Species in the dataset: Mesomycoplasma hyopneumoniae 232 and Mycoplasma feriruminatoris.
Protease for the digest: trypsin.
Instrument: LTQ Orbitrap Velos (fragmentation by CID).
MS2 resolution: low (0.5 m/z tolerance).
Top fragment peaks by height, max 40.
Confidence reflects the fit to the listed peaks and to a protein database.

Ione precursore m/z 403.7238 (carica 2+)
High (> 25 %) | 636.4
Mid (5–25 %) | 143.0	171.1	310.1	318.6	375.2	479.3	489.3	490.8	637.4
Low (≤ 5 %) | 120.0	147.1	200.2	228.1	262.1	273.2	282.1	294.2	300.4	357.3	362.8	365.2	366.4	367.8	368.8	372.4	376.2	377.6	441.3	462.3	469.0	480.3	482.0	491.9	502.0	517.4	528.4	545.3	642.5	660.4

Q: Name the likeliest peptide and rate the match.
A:
1) GLFNIDK: 99%

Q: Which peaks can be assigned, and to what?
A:
m/z 143.0: a2
m/z 147.1: y1
m/z 171.1: b2
m/z 262.1: y2
m/z 318.6: y5^2
m/z 375.2: y3
m/z 376.2: y3 isotope
m/z 489.3: y4
m/z 528.4: b5-17
m/z 545.3: b5
m/z 636.4: y5
m/z 637.4: y5 isotope
m/z 660.4: b6

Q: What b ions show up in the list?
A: b2, b5 and b6.

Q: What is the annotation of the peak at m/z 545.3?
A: The ion at m/z 545.3 is b5, corresponding to the first 5 residues (GLFNI), charge 1+.

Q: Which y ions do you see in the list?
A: y1, y2, y3, y4 and y5.

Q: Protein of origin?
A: UvrABC system protein A (uvrA, Q601B4, Mesomycoplasma hyopneumoniae), residues 682 to 688.